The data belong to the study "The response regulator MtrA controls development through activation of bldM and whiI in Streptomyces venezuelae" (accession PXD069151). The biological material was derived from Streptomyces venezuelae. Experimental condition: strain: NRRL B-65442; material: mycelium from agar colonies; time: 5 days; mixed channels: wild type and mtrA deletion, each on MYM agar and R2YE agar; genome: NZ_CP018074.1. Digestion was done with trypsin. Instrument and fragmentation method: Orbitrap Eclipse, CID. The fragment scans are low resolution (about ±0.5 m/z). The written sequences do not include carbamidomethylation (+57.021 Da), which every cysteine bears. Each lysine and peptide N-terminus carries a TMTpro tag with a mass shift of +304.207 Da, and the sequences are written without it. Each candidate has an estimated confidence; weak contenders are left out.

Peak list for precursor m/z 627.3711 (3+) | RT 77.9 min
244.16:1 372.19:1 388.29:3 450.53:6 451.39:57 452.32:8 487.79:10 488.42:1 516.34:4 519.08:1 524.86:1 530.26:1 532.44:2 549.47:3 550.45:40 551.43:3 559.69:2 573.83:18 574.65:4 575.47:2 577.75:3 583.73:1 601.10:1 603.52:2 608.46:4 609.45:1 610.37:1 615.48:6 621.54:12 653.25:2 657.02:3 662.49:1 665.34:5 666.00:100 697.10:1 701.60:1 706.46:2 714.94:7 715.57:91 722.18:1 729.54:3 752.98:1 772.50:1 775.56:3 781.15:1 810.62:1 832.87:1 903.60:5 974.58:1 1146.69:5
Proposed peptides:
1) LDELQAGDLAVK (99%)
Molecular formula: C71[13C]14H144N16[15N]4O26; Calculated monoisotopic mass: 1879.0912 Da; Error: +0.2 ppm; Intensity explained: 83%; Bond coverage: 7 of 11; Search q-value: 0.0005; Stretches of unproven order: L1-L4, G7-D8
Peak annotations:
666.00: b10^2+
715.57: b11^2+
451.39: y1
550.45: y2
573.83: b8^2+
621.54: y3
487.79: b6^2+
452.32: y1 isotope
1146.69: b8
903.60: b5
388.29: b4^2+
551.43: y2 isotope
775.56: b4
657.02: b10-18^2+
603.52: y3-18
532.44: y2-18
706.46: b11-18^2+